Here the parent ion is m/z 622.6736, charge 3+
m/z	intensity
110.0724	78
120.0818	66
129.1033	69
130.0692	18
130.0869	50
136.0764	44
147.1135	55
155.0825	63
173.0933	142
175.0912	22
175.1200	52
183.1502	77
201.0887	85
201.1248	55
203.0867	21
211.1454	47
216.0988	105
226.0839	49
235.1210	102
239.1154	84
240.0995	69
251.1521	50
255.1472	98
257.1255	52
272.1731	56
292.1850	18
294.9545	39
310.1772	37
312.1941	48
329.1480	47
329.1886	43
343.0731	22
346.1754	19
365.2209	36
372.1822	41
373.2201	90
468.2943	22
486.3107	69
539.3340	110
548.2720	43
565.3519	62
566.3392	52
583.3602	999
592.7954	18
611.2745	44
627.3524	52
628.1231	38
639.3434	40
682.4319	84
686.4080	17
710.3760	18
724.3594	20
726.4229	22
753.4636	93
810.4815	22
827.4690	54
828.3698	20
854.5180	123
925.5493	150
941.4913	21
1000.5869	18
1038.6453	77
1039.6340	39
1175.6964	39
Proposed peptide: AEQQPHHLATAVPLTPR
How sure: very high, 99%
Mods: none | Monoisotopic mass: 1864.9908 Da | Precursor mass error: +4.4 ppm | Matched intensity: 66% | Source protein: Endonuclease/exonuclease/phosphatase family domain-containing protein 1 (EEPD1, Q7L9B9) | Position in protein: 120-136 | Taxon: Homo sapiens
Peak annotations:
110.0724	78	immonium H
120.0818	66	n/a
129.1033	69	n/a
130.0692	18	n/a
130.0869	50	n/a
136.0764	44	n/a
147.1135	55	n/a
155.0825	63	n/a
173.0933	142	a2
175.0912	22	n/a
175.1200	52	y1
183.1502	77	internal-PL-28
201.0887	85	b2
201.1248	55	n/a
203.0867	21	n/a
211.1454	47	internal-PL
216.0988	105	n/a
226.0839	49	n/a
235.1210	102	internal-PH
239.1154	84	n/a
240.0995	69	n/a
251.1521	50	internal-HL
255.1472	98	y2-17
257.1255	52	internal-QQ
272.1731	56	y2
292.1850	18	y5^2
294.9545	39	n/a
310.1772	37	n/a
312.1941	48	internal-PLT
329.1480	47	b3
329.1886	43	n/a
343.0731	22	n/a
346.1754	19	n/a
365.2209	36	n/a
372.1822	41	internal-PHH
373.2201	90	y3
468.2943	22	y4-18
486.3107	69	y4
539.3340	110	n/a
548.2720	43	b10-18^2
565.3519	62	y5-18
566.3392	52	y5-17
583.3602	999	y5
592.7954	18	b11^2
611.2745	44	n/a
627.3524	52	n/a
628.1231	38	n/a
639.3434	40	n/a
682.4319	84	y6
686.4080	17	n/a
710.3760	18	n/a
724.3594	20	n/a
726.4229	22	n/a
753.4636	93	y7
810.4815	22	n/a
827.4690	54	n/a
828.3698	20	b7
854.5180	123	y8
925.5493	150	y9
941.4913	21	n/a
1000.5869	18	n/a
1038.6453	77	y10
1039.6340	39	n/a
1175.6964	39	y11

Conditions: The sample is from Homo sapiens. Fragmentation | HCD.